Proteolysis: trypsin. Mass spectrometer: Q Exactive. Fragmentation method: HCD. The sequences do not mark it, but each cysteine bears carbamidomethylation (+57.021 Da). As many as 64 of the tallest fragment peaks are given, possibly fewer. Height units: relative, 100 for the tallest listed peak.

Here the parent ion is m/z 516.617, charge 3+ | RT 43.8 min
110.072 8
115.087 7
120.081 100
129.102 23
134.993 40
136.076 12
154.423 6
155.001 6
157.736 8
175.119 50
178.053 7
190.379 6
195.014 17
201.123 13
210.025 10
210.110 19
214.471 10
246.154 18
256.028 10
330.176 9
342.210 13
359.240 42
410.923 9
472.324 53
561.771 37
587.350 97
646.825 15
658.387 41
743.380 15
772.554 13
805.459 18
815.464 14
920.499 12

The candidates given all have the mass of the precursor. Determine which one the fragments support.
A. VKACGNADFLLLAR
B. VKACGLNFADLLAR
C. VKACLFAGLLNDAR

B (VKACGLNFADLLAR). Matched b and y fragment ions: 4 for A, 8 for B and 2 for C.

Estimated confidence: confident, 99%
What each peak is: immonium F (120.081), y1 (175.119), y2 (246.154), y3-NH3 (342.210), y3 (359.240), y4 (472.324), y5 (587.350), y6 (658.387), b7 (743.380), y7 (805.459)